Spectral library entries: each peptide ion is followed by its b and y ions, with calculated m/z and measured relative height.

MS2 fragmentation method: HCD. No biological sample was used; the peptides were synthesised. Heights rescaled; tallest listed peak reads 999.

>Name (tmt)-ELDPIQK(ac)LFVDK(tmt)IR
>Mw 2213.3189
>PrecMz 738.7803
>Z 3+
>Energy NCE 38
(175.119, 200) <y1>;
(288.203, 40) <y2>;
(323.234, 460) <y3 2+>;
(359.213, 210) <b1>;
(380.748, 30) <y4 2+>;
(430.282, 30) <y5 2+>;
(472.297, 120) <b2>;
(503.816, 50) <y6 2+>;
(548.316, 150) <b7 2+>;
(560.358, 50) <y7 2+>;
(587.324, 999) <b3>;
(645.461, 120) <y3>;
(684.377, 120) <b4>;
(709.440, 100) <y9 2+>;
(760.488, 80) <y4>;
(765.982, 30) <y10 2+>;
(797.461, 170) <b5>;
(814.508, 629) <y11 2+>;
(859.556, 100) <y5>;
(872.022, 40) <y12 2+>;
(925.519, 110) <b6>;
(928.564, 40) <y13 2+>;
(964.069, 20) <b12 2+>;
(1006.625, 170) <y6>;
(1020.611, 40) <b13 2+>;
(1095.625, 50) <b7>;
(1119.709, 110) <y7>;
(1208.709, 20) <b8>;
(1289.814, 60) <y8>;
(1355.777, 10) <b9>;
(1417.873, 40) <y9>;
(1569.873, 20) <b11>;
(1628.010, 20) <y11>

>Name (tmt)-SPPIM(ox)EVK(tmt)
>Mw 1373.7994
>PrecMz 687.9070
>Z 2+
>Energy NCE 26
(317.202, 426) <b1>;
(376.276, 88) <y1>;
(475.344, 59) <y2>;
(529.810, 999) <y7 2+>;
(604.387, 29) <y3>;
(624.392, 29) <b4>;
(751.422, 29) <y4>;
(900.470, 44) <b6>;
(961.559, 29) <y6>;
(999.538, 29) <b7>;
(1058.612, 294) <y7>

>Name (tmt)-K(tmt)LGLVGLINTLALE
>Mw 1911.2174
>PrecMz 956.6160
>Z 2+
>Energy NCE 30
(148.060, 30) <y1>;
(261.145, 60) <y2>;
(332.182, 20) <y3>;
(445.266, 10) <y4>;
(570.399, 310) <b7 2+>;
(587.428, 40) <b1>;
(626.941, 420) <b8 2+>;
(683.963, 500) <b9 2+>;
(700.512, 30) <b2>;
(734.487, 999) <b10 2+>;
(757.534, 10) <b3>;
(791.029, 539) <b11 2+>;
(826.547, 959) <b12 2+>;
(870.618, 50) <b4>;
(883.089, 140) <b13 2+>;
(969.686, 70) <b5>;
(1026.708, 20) <b6>;
(1139.792, 80) <b7>;
(1252.876, 60) <b8>;
(1366.919, 20) <b9>

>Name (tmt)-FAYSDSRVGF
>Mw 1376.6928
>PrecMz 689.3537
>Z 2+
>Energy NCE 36
(166.086, 60) <y1>;
(223.108, 70) <y2>;
(322.176, 20) <y3>;
(377.239, 200) <b1>;
(448.276, 200) <b2>;
(478.277, 20) <y4>;
(528.769, 130) <b7 2+>;
(565.309, 999) <y5>;
(606.814, 20) <b9 2+>;
(611.339, 160) <b3>;
(680.336, 60) <y6>;
(698.371, 100) <b4>;
(767.368, 40) <y7>;
(813.398, 559) <b5>;
(900.430, 50) <b6>;
(930.432, 70) <y8>;
(1001.469, 150) <y9>

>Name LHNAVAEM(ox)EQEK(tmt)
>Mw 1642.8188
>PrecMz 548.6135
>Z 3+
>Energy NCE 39
(251.150, 500) <b2>;
(303.672, 10) <b6 2+>;
(365.193, 190) <b3>;
(368.193, 30) <b7 2+>;
(376.276, 839) <y1>;
(436.230, 300) <b4>;
(441.711, 30) <b8 2+>;
(455.231, 20) <y5 2+>;
(505.318, 999) <y2>;
(535.299, 330) <b5>;
(606.336, 260) <b6>;
(633.377, 360) <y3>;
(735.378, 260) <b7>;
(762.419, 220) <y4>;
(882.414, 60) <b8>;
(1011.456, 20) <b9>

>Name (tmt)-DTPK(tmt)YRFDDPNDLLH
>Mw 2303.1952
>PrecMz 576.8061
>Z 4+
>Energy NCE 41
(156.077, 999) <y1>;
(269.161, 90) <y2>;
(345.197, 150) <b1>;
(382.245, 10) <y3>;
(407.245, 40) <b6 3+>;
(446.245, 50) <b2>;
(450.781, 150) <b4 2+>;
(494.610, 280) <b8 3+>;
(532.313, 40) <b5 2+>;
(532.952, 919) <b9 3+>;
(565.303, 40) <b10 3+>;
(603.318, 90) <b11 3+>;
(610.364, 10) <b6 2+>;
(641.660, 430) <b12 3+>;
(679.354, 10) <b13 3+>;
(708.367, 20) <y6>;
(741.411, 50) <b8 2+>;
(798.925, 200) <b9 2+>;
(904.473, 20) <b11 2+>;
(961.986, 90) <b12 2+>

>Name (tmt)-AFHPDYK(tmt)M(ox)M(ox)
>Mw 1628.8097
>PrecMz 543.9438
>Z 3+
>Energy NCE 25
(166.053, 10) <y1>;
(293.171, 50) <b3 2+>;
(313.089, 40) <y2>;
(399.211, 160) <b5 2+>;
(417.209, 20) <y4 2+>;
(448.276, 50) <b2>;
(480.742, 40) <b6 2+>;
(523.248, 999) <y6 2+>;
(585.335, 549) <b3>;
(659.371, 50) <b7 2+>;
(670.347, 20) <y3>;
(833.410, 50) <y4>

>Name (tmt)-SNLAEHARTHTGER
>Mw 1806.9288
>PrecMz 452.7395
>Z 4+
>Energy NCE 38
(175.119, 370) <y1>;
(304.162, 20) <y2>;
(317.202, 120) <b1>;
(355.516, 180) <y9 3+>;
(361.183, 100) <y3>;
(422.210, 20) <y11 3+>;
(428.723, 40) <y7 2+>;
(431.245, 999) <b2>;
(441.238, 30) <b6 2+>;
(462.231, 160) <y4>;
(464.241, 300) <y8 2+>;
(532.771, 420) <y9 2+>;
(544.329, 490) <b3>;
(597.292, 370) <y10 2+>;
(599.290, 50) <y5>;
(615.366, 160) <b4>;
(632.811, 240) <y11 2+>;
(689.353, 30) <y12 2+>;
(700.337, 80) <y6>;
(744.409, 100) <b5>

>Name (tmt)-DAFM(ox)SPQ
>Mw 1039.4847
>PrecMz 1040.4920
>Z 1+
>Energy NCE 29
(147.076, 34) <y1>;
(244.129, 409) <y2>;
(331.161, 114) <y3>;
(345.197, 431) <b1>;
(416.234, 568) <b2>;
(478.197, 23) <y4>;
(563.303, 999) <b3>;
(696.302, 11) <y6>;
(710.338, 556) <b4>;
(797.370, 613) <b5>;
(894.423, 23) <b6>